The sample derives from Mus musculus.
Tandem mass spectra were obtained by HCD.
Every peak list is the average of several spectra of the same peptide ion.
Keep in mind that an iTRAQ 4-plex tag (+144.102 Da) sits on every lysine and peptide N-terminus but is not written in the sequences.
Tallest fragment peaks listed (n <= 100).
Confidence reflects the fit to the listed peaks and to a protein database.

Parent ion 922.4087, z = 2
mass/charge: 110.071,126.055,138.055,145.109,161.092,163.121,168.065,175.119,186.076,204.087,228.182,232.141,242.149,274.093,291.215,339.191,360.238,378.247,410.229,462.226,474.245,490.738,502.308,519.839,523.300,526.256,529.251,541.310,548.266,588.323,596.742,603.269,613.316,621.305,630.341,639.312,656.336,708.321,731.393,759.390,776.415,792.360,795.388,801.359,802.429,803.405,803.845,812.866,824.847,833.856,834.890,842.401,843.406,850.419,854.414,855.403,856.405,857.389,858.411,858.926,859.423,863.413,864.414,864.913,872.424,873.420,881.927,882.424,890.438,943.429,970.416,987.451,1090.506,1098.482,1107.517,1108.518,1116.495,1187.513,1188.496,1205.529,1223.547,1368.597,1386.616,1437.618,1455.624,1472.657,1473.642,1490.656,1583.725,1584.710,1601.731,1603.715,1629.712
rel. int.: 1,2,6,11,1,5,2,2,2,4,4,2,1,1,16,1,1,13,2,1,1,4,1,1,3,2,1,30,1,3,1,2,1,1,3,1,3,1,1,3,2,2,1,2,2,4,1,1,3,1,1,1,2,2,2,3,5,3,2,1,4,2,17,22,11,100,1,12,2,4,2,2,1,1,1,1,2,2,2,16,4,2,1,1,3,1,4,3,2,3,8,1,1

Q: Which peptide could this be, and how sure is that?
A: SQNREDS[Phospho]FDYSK
Certainty: 99%

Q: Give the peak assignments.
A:
291.215,y1
378.247,y2
541.310,y3
656.336,y4
803.405,y5
232.141,b1
474.245,b3
630.341,b4
759.390,b5
360.238,y2-H2O
523.300,y3-H2O
639.312,y4-NH3
872.424,y6-H3PO4
987.451,y7-H3PO4
1116.495,y8-H3PO4
613.316,b4-NH3
856.405,b6-H2O
857.389,b6-NH3
943.429,b7-H3PO4
1090.506,b8-H3PO4
1205.529,b9-H3PO4
603.269,b9-H3PO4²⁺
1368.597,b10-H3PO4
1455.624,b11-H3PO4
731.393,a5
873.420,precursor-H3PO4²⁺
145.109,cleaved tag

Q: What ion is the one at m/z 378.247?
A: m/z 378.247 = y2; the last 2 residues (SK), charge 1+.

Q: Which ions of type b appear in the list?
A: b1, b3, b4 and b5.

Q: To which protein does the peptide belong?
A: Tight junction protein 2 (Tjp2, Q9Z0U1), residues 982 to 993.

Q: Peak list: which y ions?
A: y1, y2, y3, y4 and y5.